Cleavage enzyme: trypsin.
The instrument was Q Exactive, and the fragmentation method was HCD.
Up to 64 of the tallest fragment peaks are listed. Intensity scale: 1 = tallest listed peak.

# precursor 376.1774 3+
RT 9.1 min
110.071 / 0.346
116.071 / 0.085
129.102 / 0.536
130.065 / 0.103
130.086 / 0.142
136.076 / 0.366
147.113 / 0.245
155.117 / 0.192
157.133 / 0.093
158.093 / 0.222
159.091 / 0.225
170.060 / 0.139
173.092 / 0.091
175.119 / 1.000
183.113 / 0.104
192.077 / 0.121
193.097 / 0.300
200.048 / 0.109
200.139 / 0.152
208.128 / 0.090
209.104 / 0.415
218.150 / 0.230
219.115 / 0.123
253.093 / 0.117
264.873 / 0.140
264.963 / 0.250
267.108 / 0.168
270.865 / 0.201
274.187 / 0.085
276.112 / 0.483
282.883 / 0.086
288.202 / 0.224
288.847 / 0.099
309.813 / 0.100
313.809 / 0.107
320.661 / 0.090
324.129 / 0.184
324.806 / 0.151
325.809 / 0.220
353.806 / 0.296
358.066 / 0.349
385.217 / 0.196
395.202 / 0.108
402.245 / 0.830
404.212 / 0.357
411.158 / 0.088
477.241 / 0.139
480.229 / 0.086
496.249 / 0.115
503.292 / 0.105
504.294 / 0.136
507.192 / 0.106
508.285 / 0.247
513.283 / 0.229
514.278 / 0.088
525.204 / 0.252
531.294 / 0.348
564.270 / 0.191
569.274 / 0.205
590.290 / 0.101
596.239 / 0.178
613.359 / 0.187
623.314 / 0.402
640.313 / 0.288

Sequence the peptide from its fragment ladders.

The precursor's neutral mass is 1125.510 Da, given m/z 376.1774 and charge 3+.

y-ion series, C-terminus onward, starting at 19.018 (water plus a proton):
y1 175.119: +156.101 = R
y2 288.202: +113.083 = L/I
y3 402.245: +114.043 = N
y4 531.294: +129.049 = E
Subtracting the last y ion from MH+: 595.22 = a gap that this step does not resolve

b ions read from the N-terminal end; the starting point is a proton (1.007):
b2 209.104: +208.097 = possibly A + H (order not shown)
b3 324.129: +115.025 = D
b4 411.158: +87.029 = S
b5 525.204: +114.046 = N
b6 596.239: +71.035 = A

So far the sequence reads <208.097>DSNAENLR, with masses in place of the unread parts. Leu and Ile weigh the same, so both are written L.

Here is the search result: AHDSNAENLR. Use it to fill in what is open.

AH accounts for the 208.097 gap (calc. 208.096).
Total: 1125.516 Da calculated, 1125.510 Da from the precursor.

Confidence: fairly confident, 90%
Marked peaks: 110.071 -> immonium H | 158.093 -> y1-NH3 | 175.119 -> y1 | 209.104 -> b2 | 288.202 -> y2 | 324.129 -> b3 | 385.217 -> y3-NH3 | 402.245 -> y3 | 411.158 -> b4 | 507.192 -> b5-H2O | 513.283 -> y4-H2O | 525.204 -> b5 | 531.294 -> y4 | 596.239 -> b6